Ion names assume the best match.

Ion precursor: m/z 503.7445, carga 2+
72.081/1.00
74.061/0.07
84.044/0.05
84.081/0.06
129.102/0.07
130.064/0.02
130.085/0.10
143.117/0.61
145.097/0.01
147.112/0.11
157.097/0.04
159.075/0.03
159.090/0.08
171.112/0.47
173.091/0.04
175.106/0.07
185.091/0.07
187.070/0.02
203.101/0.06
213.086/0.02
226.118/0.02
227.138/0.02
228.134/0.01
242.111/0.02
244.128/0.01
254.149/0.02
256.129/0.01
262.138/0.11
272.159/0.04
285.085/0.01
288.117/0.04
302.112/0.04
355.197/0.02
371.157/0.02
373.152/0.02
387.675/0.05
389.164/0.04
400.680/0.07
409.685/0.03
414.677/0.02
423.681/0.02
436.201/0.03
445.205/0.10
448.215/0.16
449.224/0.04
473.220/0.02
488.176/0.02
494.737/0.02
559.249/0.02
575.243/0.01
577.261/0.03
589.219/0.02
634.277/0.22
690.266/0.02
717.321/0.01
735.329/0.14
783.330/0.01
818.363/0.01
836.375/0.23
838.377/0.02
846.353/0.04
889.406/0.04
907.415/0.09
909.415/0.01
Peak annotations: y1 at 147.112, y2 at 262.138, y3 at 448.215, y4 at 577.261, y5 at 634.277, y6 at 735.329, y7 at 836.375, y8 at 907.415, b2 at 171.112, b3 at 272.159, y1-H2O at 129.102, y1-NH3 at 130.085, y2-H2O at 244.128, y4-H2O at 559.249, y6-H2O at 717.321, y7-H2O at 818.363, y7-H2O²⁺ at 409.685, y8-H2O at 889.406, y8-H2O²⁺ at 445.205, b3-H2O at 254.149, b4-H2O at 355.197, a2 at 143.117, p-H2O²⁺ at 494.737, internal AT-CO at 145.097, internal TG at 159.075, internal AT at 173.091, internal TT-CO at 175.106, internal TT-H2O at 185.091, internal GE at 187.070, internal TT at 203.101, internal TGE at 288.117, internal WD at 302.112, internal GEW at 373.152, internal TTGE at 389.164, internal GEWD at 488.176, immonium V at 72.081, immonium T at 74.061, immonium E-H2O at 84.044, immonium K-NH3 at 84.081, immonium W at 159.090
Assignment: VATTGEWDK
Match probability: 99%
Modified residues: none
Elemental formula: C44H67N11O16
Calculated mass: 1005.4767 Da
Precursor error: -2.3 ppm
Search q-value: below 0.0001
Taxon: Saccharomyces cerevisiae
Order taken from the database: none

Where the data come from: The origin of the sample is Saccharomyces cerevisiae. Yeast tryptic digest (200 ng) spiked with six protein digests; reduced, iodoacetamide-alkylated, trypsin digested; 110 min C18 nanoLC gradient on Easy-nLC 1000; Q Exactive DDA top-10 HCD, profile mode. The sample: strain: S288c (ATCC 204508); material: tryptic digest of whole cells with spiked-in protein digests; spike-in mixture: sample 1. Protease used: trypsin. The instrument was Q Exactive, and the fragmentation method was HCD.